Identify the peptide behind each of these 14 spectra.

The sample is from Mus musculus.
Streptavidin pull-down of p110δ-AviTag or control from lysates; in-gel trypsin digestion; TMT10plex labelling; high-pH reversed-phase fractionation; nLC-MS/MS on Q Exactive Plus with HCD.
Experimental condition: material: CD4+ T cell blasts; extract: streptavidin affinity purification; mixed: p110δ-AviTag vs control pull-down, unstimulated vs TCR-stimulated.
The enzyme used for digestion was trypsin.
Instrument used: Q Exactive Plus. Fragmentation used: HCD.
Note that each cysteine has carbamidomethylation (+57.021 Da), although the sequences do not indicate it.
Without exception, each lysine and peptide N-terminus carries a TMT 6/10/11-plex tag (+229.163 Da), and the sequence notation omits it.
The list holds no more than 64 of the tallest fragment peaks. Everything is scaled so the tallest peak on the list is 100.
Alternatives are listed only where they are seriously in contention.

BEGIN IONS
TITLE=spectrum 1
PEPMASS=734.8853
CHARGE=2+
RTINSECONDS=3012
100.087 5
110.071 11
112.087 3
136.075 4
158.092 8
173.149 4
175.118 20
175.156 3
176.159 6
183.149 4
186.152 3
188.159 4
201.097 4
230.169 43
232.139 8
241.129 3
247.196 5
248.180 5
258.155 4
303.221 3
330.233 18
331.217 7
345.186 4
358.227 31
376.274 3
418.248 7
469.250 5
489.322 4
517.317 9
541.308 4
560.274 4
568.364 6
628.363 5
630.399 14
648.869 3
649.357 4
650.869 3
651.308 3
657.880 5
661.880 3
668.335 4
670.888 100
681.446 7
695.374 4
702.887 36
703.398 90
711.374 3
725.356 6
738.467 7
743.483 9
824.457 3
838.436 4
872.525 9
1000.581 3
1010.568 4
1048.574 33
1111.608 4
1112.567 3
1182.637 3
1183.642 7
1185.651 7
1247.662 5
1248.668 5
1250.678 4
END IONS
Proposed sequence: TSVLLEQM(+15.99)M(+15.99)R
How sure: 0.90
Runners-up: none
Monoisotopic mass: 1467.7628 Da; Mass error: -4.6 ppm; Cleavages seen: 8 of 9; Measured neutral mass: 1467.756 Da
Ion assignments: {"tag ion": 230.169, "p-CH4SO++": 702.887, "y1": 175.118, "b4": 630.399, "b3": 517.317, "b5": 743.483, "b6": 872.525, "y1-NH3": 158.092, "b1": 331.217, "b2": 418.248, "a3": 489.322, "y2-CH4SO": 258.155, "a1": 303.221, "b7": 1000.581, "imm(R-NH3)": 112.087}

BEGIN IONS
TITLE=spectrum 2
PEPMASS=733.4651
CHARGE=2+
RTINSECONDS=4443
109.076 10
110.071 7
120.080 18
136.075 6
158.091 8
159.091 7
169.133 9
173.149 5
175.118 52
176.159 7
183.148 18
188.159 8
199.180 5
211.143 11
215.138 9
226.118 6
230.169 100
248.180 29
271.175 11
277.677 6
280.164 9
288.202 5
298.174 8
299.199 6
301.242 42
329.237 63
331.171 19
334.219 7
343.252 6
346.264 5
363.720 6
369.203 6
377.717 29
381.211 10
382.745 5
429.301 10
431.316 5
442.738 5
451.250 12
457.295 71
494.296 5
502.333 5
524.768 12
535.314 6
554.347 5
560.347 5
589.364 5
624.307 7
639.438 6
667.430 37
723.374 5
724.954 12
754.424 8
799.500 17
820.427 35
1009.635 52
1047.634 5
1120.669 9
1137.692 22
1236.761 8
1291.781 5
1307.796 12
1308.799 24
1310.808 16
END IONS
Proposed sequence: VQPLPISTIIR
How sure: 0.99
Runners-up: none
Monoisotopic mass: 1464.9231 Da; Mass error: -5.1 ppm; Cleavages seen: 8 of 10; Measured neutral mass: 1464.916 Da
Ion assignments: {"tag ion": 230.169, "b2": 457.295, "b1": 329.237, "y9": 1009.635, "y1": 175.118, "a1": 301.242, "b4": 667.430, "y10": 1137.692, "int PL-CO": 183.148, "y7": 799.500, "p-NH3++": 724.954, "y2-NH3": 271.175, "int PL": 211.143, "a2": 429.301, "int TI": 215.138, "int PIS-H2O": 280.164, "y10-NH3": 1120.669, "int PIS": 298.174, "y1-NH3": 158.091, "a4": 639.438, "int QP": 226.118, "b8-H2O": 1047.634, "y5": 589.364, "y2": 288.202, "b3": 554.347, "y10-H2O++": 560.347, "y4": 502.333}

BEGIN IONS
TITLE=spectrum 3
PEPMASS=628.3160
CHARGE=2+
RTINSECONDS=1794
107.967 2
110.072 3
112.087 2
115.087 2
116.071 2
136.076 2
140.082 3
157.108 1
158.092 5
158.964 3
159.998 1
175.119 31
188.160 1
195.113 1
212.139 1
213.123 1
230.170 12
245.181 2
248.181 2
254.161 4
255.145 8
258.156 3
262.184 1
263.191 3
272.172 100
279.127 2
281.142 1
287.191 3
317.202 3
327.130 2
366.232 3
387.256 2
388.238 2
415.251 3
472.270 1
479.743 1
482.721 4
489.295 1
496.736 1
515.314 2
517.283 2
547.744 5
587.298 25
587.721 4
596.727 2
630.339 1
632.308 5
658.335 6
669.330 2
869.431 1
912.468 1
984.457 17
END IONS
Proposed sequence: GQGDAPNDPR
How sure: 0.99
Runners-up: none
Monoisotopic mass: 1254.6156 Da; Mass error: +1.5 ppm; Cleavages seen: 8 of 9; Measured neutral mass: 1254.617 Da
Ion assignments: {"y2": 272.172, "y1": 175.119, "b4": 587.298, "b8": 984.457, "tag ion": 230.170, "y2-NH3": 255.145, "b5": 658.335, "y1-NH3": 158.092, "y2-H2O": 254.161, "b2": 415.251, "b1": 287.191, "imm(R-NH3)": 112.087, "y6": 669.330, "int PND": 327.130, "a2": 387.256, "b7": 869.431, "b3": 472.270, "y1-H2O": 157.108, "a5": 630.339}

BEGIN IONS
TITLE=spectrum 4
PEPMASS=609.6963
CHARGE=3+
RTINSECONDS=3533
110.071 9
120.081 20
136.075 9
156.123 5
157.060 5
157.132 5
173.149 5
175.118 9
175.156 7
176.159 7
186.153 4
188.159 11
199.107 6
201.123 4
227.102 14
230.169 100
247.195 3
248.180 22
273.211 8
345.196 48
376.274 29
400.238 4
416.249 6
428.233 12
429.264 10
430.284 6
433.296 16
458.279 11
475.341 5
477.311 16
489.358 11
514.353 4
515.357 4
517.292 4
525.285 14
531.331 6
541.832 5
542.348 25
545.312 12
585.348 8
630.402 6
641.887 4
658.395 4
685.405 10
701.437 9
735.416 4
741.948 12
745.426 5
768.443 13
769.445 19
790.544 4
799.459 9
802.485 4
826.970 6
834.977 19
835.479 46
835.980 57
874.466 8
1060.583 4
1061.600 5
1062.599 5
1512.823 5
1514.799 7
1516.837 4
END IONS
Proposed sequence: DISLSEYKGK
How sure: 0.99
Runners-up: none
Monoisotopic mass: 1826.0758 Da; Mass error: -4.8 ppm; Cleavages seen: 8 of 9; Measured neutral mass: 1826.067 Da
Ion assignments: {"tag ion": 230.169, "b1": 345.196, "y1": 376.274, "y4++": 477.311, "y2": 433.296, "y9++": 741.948, "b3": 545.312, "b2": 458.279, "y8++": 685.405, "imm(Y)": 136.075, "y6++": 585.348, "b6": 874.466, "a2": 430.284, "a4": 630.402, "b5": 745.426, "y5++": 541.832, "b4": 658.395, "y7++": 641.887}

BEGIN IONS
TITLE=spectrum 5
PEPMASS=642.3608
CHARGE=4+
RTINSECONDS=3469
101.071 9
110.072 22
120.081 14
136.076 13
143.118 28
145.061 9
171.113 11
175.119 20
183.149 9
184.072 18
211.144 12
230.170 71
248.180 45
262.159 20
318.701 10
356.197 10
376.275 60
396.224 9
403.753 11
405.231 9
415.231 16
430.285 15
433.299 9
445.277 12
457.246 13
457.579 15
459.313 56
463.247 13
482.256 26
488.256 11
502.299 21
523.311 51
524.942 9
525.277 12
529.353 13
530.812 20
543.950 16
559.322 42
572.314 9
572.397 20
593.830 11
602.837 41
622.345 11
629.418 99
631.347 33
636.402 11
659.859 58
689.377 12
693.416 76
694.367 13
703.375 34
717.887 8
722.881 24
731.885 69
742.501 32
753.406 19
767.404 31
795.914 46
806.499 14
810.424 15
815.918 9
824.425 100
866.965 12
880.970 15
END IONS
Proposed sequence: KSSGAGGGGSGGSGAGGLIGLM(+15.99)K
How sure: 0.99
Runners-up: none
Monoisotopic mass: 2565.4153 Da; Mass error: -0.5 ppm; Cleavages seen: 17 of 22; Measured neutral mass: 2565.414 Da
Ion assignments: {"b17++": 824.425, "y4-CH4SO": 629.418, "y4": 693.416, "tag ion": 230.170, "b14++": 731.885, "y1": 376.275, "b12++": 659.859, "y2-CH4SO": 459.313, "y2": 523.311, "b16++": 795.914, "b9++": 559.322, "b10++": 602.837, "b13++": 703.375, "b11++": 631.347, "y5-CH4SO": 742.501, "b15++": 767.404, "int GL-CO": 143.118, "b14-H2O++": 722.881, "b7++": 502.299, "y2++": 262.159, "y3-CH4SO": 572.397, "b8++": 530.812, "b18++": 880.970, "y5": 806.499, "b13-H2O++": 694.367, "b5++": 445.277, "b10-H2O++": 593.830, "b11-H2O++": 622.345, "y5++": 403.753, "int GL": 171.113, "y3++": 318.701, "int SG": 145.061, "b17-NH3++": 815.918}

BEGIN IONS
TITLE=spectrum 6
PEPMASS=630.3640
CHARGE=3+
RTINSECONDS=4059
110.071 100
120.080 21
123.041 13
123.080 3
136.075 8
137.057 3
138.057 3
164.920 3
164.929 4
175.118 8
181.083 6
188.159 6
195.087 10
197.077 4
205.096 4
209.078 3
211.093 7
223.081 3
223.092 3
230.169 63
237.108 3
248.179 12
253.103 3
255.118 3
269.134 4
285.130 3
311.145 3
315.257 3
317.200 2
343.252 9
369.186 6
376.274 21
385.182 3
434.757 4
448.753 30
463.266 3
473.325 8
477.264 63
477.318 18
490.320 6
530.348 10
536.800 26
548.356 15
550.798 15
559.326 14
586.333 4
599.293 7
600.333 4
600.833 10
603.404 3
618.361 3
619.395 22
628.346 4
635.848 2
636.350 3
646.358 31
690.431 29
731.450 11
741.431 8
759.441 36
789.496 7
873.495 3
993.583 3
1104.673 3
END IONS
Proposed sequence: SLESLHGFVAAATK
How sure: 0.99
Runners-up: none
Monoisotopic mass: 1888.0824 Da; Mass error: -6.5 ppm; Cleavages seen: 12 of 13; Measured neutral mass: 1888.070 Da
Ion assignments: {"imm(H)": 110.071, "tag ion": 230.169, "b7++": 477.264, "b5": 759.441, "b4": 646.358, "b6++": 448.753, "y5": 690.431, "y4": 619.395, "y1": 376.274, "imm(F)": 120.080, "y2": 477.318, "y3": 548.356, "b8++": 550.798, "b3": 559.326, "a5": 731.450, "y3-H2O": 530.348, "int HG": 195.087, "b5-H2O": 741.431, "y6": 789.496, "b9++": 600.333, "int GF": 205.096, "b4-H2O": 628.346, "a4": 618.361, "b10++ iso1": 636.350, "y8": 993.583, "b1": 317.200, "b10++": 635.848}

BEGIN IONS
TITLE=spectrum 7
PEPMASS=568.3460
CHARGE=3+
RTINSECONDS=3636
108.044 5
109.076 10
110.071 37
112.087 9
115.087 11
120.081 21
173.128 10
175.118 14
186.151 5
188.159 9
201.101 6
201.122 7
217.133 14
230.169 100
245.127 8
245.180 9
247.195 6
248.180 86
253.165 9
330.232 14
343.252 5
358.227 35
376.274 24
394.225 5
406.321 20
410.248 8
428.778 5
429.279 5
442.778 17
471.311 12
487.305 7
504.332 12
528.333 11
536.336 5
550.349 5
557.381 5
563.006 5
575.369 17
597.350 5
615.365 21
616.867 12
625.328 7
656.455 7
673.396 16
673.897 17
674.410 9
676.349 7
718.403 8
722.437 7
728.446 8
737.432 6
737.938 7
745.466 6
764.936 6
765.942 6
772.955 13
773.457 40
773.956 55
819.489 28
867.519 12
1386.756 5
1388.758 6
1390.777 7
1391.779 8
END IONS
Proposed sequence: QIGSLRPFAQK
How sure: 0.99
Runners-up: none
Monoisotopic mass: 1702.0296 Da; Mass error: -7.9 ppm; Cleavages seen: 10 of 10; Measured neutral mass: 1702.016 Da
Ion assignments: {"tag ion": 230.169, "b1": 358.227, "y5": 819.489, "y1": 376.274, "b4": 615.365, "imm(F)": 120.081, "b6++": 442.778, "y3": 575.369, "a1": 330.232, "y9++": 616.867, "y2": 504.332, "b6-NH3": 867.519, "b2": 471.311, "b3": 528.333, "imm(R-NH3)": 112.087, "b5": 728.446, "y5++": 410.248, "y2-NH3": 487.305, "y4": 722.437, "b4-H2O": 597.350}

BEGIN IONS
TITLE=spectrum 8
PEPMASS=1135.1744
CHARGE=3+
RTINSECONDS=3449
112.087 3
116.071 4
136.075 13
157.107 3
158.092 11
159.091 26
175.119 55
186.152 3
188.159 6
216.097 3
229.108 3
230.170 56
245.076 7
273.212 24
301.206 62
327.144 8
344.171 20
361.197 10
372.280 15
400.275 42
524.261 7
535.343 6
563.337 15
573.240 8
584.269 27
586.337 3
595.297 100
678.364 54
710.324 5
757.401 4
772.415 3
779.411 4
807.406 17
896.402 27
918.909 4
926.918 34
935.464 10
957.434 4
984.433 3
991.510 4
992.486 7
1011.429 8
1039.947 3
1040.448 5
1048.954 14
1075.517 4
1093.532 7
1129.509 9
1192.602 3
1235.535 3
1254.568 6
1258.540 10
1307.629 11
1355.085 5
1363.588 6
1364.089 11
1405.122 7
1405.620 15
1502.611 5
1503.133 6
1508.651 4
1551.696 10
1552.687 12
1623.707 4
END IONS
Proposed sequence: AVYDEQGTVDEDSAGLNQDRDWDAYWR
How sure: 0.99
Runners-up: none
Monoisotopic mass: 3402.5228 Da; Mass error: -6.3 ppm; Cleavages seen: 20 of 26; Measured neutral mass: 3402.501 Da
Ion assignments: {"y4": 595.297, "b1": 301.206, "tag ion": 230.170, "y1": 175.119, "b4": 678.364, "b2": 400.275, "y15++": 926.918, "y6": 896.402, "y8++": 584.269, "imm(W)": 159.091, "a1": 273.212, "y2-NH3": 344.171, "b5": 807.406, "b23++ iso1": 1405.620, "a2": 372.280, "b3": 563.337, "y17++": 1048.954, "imm(Y)": 136.075, "b12 iso1": 1552.687, "y23++ iso1": 1364.089, "b10": 1307.629, "y1-NH3": 158.092, "y2": 361.197, "b6": 935.464, "b12": 1551.696, "p-NH3+++": 1129.509, "y7": 1011.429, "int DRDW": 573.240, "b7": 992.486, "y3": 524.261, "b23++": 1405.122, "int DE": 245.076, "b8": 1093.532, "y23++": 1363.588, "b21++": 1254.568, "a3": 535.343, "y5": 710.324, "y17-NH3++": 1040.448, "b8-H2O": 1075.517, "a5": 779.411, "y1-H2O": 157.107, "imm(R-NH3)": 112.087, "y17-H2O++": 1039.947, "y16++": 984.433, "int SAG": 216.097, "b9": 1192.602}

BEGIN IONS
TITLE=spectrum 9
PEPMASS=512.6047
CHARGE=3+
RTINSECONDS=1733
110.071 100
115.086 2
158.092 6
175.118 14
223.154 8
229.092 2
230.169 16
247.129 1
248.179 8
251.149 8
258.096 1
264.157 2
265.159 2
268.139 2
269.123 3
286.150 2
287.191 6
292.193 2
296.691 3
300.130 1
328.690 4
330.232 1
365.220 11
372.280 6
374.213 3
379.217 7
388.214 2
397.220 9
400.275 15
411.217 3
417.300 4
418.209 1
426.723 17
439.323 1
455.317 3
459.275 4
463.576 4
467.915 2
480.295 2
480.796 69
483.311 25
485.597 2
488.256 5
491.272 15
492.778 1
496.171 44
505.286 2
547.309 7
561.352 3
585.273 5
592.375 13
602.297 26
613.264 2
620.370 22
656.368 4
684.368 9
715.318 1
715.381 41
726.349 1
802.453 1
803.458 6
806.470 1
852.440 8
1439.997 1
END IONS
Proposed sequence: GLM(+15.99)HHLNNAQR
How sure: 0.99
Runners-up: none
Monoisotopic mass: 1534.7990 Da; Mass error: -4.4 ppm; Cleavages seen: 9 of 10; Measured neutral mass: 1534.792 Da
Ion assignments: {"imm(H)": 110.071, "y6": 715.381, "y5": 602.297, "b3-CH4SO": 483.311, "b4-CH4SO": 620.370, "y7++": 426.723, "tag ion": 230.169, "b2": 400.275, "p-CH4SO+++": 491.272, "y1": 175.118, "b4": 684.368, "int HL-CO": 223.154, "y7": 852.440, "int HL": 251.149, "b3": 547.309, "b1": 287.191, "y1-NH3": 158.092, "a2": 372.280, "y5-NH3": 585.273, "y4": 488.256, "y3": 374.213, "b5++": 411.217, "y2-NH3": 286.150, "int NN": 229.092, "int NNA": 300.130, "y7-NH3++": 418.209}

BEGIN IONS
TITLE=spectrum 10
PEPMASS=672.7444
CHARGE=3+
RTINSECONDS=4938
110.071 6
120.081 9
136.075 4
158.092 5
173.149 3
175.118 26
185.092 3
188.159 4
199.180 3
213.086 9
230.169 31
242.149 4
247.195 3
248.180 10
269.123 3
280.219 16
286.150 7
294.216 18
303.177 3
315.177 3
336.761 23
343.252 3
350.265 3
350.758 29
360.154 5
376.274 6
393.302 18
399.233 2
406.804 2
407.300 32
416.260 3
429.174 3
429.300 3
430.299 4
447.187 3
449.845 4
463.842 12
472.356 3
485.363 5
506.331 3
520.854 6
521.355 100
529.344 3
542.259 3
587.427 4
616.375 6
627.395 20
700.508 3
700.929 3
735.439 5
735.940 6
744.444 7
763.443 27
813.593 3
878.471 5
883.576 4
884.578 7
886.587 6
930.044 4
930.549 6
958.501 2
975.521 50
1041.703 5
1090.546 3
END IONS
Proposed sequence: KLLLDPDFSLLQR
How sure: 0.99
Runners-up: none
Monoisotopic mass: 2015.2185 Da; Mass error: -3.5 ppm; Cleavages seen: 12 of 12; Measured neutral mass: 2015.211 Da
Ion assignments: {"b5++": 521.355, "y8": 975.521, "b3++": 407.300, "tag ion": 230.169, "b2++": 350.758, "y6": 763.443, "y1": 175.118, "b7++": 627.395, "b1++": 294.216, "b4++": 463.842, "imm(F)": 120.081, "int DP": 213.086, "y2-NH3": 286.150, "b9++": 744.444, "y5": 616.375, "b9-H2O++ iso1": 735.940, "int PDF": 360.154, "y7": 878.471, "b5": 1041.703, "b9-H2O++": 735.439, "y1-NH3": 158.092, "b1": 587.427, "int LQ": 242.149, "y2": 303.177, "b8++": 700.929, "y3": 416.260, "b2": 700.508, "int PDFS": 447.187, "int DP-CO": 185.092, "b3": 813.593, "y9": 1090.546, "y4": 529.344, "y3-NH3": 399.233, "y8-NH3": 958.501}

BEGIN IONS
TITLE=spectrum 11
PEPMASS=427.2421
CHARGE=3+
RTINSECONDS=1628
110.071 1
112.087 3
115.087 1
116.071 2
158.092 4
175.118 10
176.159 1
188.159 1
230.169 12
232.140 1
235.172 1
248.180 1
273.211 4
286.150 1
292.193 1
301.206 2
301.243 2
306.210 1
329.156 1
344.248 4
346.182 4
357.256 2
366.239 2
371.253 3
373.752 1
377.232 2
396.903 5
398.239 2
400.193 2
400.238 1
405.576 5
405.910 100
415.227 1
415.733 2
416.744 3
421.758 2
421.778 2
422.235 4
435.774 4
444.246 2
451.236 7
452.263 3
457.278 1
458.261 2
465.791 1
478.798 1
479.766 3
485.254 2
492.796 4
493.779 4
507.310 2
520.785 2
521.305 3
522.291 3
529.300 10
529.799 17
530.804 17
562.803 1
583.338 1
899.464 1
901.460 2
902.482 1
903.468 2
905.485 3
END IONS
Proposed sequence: AM(+15.99)KENGR
How sure: 0.90
Runners-up: none
Monoisotopic mass: 1278.7120 Da; Mass error: -5.9 ppm; Cleavages seen: 5 of 6; Measured neutral mass: 1278.704 Da
Ion assignments: {"p-CH4SO+++": 405.910, "tag ion": 230.169, "y1": 175.118, "y1-NH3": 158.092, "a1": 273.211, "y3": 346.182, "y5++": 416.744, "imm(R-NH3)": 112.087, "b1": 301.206, "y3-NH3": 329.156, "y2": 232.140}

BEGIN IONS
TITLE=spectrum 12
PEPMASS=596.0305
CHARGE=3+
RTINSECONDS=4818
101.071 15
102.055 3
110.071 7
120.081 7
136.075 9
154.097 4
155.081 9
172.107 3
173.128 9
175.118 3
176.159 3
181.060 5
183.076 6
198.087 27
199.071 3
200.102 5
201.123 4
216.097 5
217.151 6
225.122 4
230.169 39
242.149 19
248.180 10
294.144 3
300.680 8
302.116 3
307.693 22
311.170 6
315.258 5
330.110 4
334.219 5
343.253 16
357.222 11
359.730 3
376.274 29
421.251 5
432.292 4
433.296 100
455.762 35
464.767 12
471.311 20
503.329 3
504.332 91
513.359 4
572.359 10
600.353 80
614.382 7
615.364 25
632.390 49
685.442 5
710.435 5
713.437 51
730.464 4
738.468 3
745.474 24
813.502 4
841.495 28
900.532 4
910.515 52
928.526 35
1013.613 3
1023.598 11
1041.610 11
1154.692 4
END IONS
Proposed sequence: IQELQSIIQAGK
How sure: 0.99
Runners-up: none
Monoisotopic mass: 1785.0766 Da; Mass error: -3.9 ppm; Cleavages seen: 11 of 11; Measured neutral mass: 1785.070 Da
Ion assignments: {"y2": 433.296, "y3": 504.332, "b3": 600.353, "b6-H2O": 910.515, "b4": 713.437, "y4": 632.390, "tag ion": 230.169, "b6": 928.526, "y1": 376.274, "b5": 841.495, "int QS-H2O": 198.087, "y4-NH3": 615.364, "y5": 745.474, "b2": 471.311, "int LQ": 242.149, "b1": 343.253, "imm(Q)": 101.071, "b7-H2O": 1023.598, "b7": 1041.610, "a3": 572.359, "int SI-CO": 173.128, "y4-H2O": 614.382, "y2++": 217.151, "a1": 315.258, "a4": 685.442, "int QS": 216.097, "int QA": 200.102, "int SI": 201.123, "b8": 1154.692, "a5": 813.502, "a6": 900.532, "a7": 1013.613, "int QA-CO": 172.107, "imm(E)": 102.055}

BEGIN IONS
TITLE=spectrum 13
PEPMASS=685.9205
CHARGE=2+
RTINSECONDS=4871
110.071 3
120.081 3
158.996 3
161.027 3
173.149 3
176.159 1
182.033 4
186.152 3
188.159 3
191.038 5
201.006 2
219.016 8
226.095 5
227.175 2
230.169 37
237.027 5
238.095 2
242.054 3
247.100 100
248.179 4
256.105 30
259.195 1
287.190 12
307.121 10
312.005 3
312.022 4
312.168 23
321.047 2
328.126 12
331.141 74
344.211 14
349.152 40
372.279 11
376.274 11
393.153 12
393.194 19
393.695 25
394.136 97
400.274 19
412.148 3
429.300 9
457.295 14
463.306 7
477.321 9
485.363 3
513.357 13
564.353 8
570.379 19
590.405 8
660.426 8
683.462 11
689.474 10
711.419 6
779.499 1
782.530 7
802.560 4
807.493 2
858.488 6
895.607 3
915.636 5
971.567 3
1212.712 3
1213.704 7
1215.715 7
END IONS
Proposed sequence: GLLFFTSK
How sure: 0.90
Runners-up: none
Monoisotopic mass: 1369.8375 Da; Mass error: -8.1 ppm; Cleavages seen: 7 of 7; Measured neutral mass: 1369.826 Da
Ion assignments: {"tag ion": 230.169, "b2": 400.274, "b3": 513.357, "b1": 287.190, "y1": 376.274, "a2": 372.279, "b4": 660.426, "y3": 564.353, "y2": 463.306, "y5": 858.488, "y4": 711.419, "y6": 971.567, "a3": 485.363, "imm(F)": 120.081, "b5": 807.493, "a5": 779.499, "a1": 259.195}

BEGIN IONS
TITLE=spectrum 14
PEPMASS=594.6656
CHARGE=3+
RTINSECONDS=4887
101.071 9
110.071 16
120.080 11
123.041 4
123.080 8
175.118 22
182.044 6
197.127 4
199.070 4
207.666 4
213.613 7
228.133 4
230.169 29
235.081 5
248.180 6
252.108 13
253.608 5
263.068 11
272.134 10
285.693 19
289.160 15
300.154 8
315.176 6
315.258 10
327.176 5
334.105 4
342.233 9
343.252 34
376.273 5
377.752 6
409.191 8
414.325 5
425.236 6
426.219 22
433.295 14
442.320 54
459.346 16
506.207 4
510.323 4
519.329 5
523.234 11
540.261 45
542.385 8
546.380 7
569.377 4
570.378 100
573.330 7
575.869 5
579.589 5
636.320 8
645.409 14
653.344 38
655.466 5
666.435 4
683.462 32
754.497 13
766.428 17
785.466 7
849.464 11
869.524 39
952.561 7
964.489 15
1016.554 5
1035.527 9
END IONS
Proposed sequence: LVQLADM(+15.99)LLNHNR
How sure: 0.99
Runners-up: none
Monoisotopic mass: 1780.9821 Da; Mass error: -4.0 ppm; Cleavages seen: 12 of 12; Measured neutral mass: 1780.975 Da
Ion assignments: {"b3": 570.378, "b2": 442.320, "y4": 540.261, "b6": 869.524, "y5": 653.344, "b1": 343.252, "b4": 683.462, "tag ion": 230.169, "y3": 426.219, "y1": 175.118, "y6": 766.428, "imm(H)": 110.071, "y2": 289.160, "y8-CH4SO": 964.489, "int NH": 252.108, "b5": 754.497, "int DM(+15.99)": 263.068, "y4-NH3": 523.234, "y7-CH4SO": 849.464, "a1": 315.258, "y2-NH3": 272.134, "imm(Q)": 101.071, "y9-CH4SO": 1035.527, "y5-NH3": 636.320, "a3": 542.385, "y3-NH3": 409.191, "int LAD": 300.154, "y3++": 213.613, "b7-CH4SO": 952.561, "p-CH4SO+++": 573.330, "b7": 1016.554, "y5++": 327.176, "a2": 414.325, "a4": 655.466, "int ADM(+15.99)": 334.105, "int VQ": 228.133, "b4-NH3": 666.435}